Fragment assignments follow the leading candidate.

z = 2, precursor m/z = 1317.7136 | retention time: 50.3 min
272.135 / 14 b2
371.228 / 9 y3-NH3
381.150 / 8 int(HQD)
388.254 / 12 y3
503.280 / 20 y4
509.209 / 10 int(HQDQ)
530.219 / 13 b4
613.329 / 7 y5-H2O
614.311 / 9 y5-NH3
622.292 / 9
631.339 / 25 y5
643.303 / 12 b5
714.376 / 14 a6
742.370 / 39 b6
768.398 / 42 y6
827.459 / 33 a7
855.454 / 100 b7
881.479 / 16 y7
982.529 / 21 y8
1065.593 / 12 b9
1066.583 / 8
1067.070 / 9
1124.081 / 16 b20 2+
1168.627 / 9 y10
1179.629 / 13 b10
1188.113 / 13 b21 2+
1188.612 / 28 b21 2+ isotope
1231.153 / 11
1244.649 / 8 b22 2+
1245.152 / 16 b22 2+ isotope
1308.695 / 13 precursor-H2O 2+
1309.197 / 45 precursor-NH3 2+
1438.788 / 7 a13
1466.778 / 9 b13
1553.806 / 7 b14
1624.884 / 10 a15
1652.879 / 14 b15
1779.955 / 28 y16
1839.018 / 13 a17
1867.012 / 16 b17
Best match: RDEELVLPINSSLSVTLHQDQLK (confidence 99%)
Modifications: none | Formula: C114H192N32O39 | Precursor mass error: +3.9 ppm | Matched intensity: 95% | Protein: Diphosphomevalonate decarboxylase (MVD, P53602) | Residues: 27-49 | Taxon: Homo sapiens | Order not shown by the fragments: R1-D2, P8-I9, S11-L13

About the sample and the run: Biological source: Homo sapiens. Peptides were produced with trypsin as the protease. Ion dissociation was performed by HCD.